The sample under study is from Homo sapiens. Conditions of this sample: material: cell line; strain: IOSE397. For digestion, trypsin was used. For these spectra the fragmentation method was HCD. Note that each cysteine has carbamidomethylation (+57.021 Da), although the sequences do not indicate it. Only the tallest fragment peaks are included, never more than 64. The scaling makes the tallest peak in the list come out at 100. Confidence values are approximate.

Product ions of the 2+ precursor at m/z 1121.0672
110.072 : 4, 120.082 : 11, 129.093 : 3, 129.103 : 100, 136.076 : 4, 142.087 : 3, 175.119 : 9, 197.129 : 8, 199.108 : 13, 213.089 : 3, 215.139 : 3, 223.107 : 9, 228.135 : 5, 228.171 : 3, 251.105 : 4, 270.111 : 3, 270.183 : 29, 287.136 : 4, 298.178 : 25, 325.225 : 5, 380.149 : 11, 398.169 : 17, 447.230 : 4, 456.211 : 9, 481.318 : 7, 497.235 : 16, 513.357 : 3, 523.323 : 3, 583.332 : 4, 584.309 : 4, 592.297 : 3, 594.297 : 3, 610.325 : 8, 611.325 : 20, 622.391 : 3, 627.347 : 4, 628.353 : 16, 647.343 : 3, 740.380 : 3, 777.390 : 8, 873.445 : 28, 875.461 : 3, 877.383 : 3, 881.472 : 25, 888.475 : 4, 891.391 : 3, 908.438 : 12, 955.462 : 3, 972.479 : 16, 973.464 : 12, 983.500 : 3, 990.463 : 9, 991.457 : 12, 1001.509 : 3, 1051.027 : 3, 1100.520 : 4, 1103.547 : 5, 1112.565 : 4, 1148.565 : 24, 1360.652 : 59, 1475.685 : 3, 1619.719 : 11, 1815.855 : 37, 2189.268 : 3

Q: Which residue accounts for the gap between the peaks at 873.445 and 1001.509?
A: The spacing of 128.064 matches glutamine (Q), whose residue mass is 128.059.

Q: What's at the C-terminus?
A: Residue: arginine (R).

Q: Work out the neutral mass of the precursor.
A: Multiplying (m/z − 1.00728) by 2 gives a neutral mass of 2240.120 Da.

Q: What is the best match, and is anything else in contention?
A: [+42.0106]-VGVKPVGSDPDFQPELSGAGSR
Est. probability: 99%
Not ruled out: none found

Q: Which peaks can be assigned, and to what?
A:
* 120.082 = Imm-F
* 142.087 = b1
* 175.119 = y1
* 197.129 = internal-PV
* 199.108 = b2
* 213.089 = internal-DP
* 228.171 = internal-VK
* 270.183 = a3
* 298.178 = b3
* 325.225 = internal-VKP
* 447.230 = y5
* 456.211 = internal-PVGSD
* 523.323 = b5
* 622.391 = b6
* 647.343 = y7
* 873.445 = y9
* 881.472 = b9
* 908.438 = y18++
* 972.479 = y19++
* 983.500 = y10-H2O
* 1001.509 = y10
* 1112.565 = parent-NH3++
* 1148.565 = y11
* 1360.652 = y13
* 1475.685 = y14
* 1619.719 = y16
* 1815.855 = y18

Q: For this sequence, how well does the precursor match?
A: A theoretical m/z of 1121.0609 puts the error at +5.6 ppm.

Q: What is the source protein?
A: Thioredoxin-like protein 1 (TXNL1, O43396), residues 2 to 23.

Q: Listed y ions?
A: y1, y5, y7, y9, y10, y11, y13, y14, y16, y18 and y19.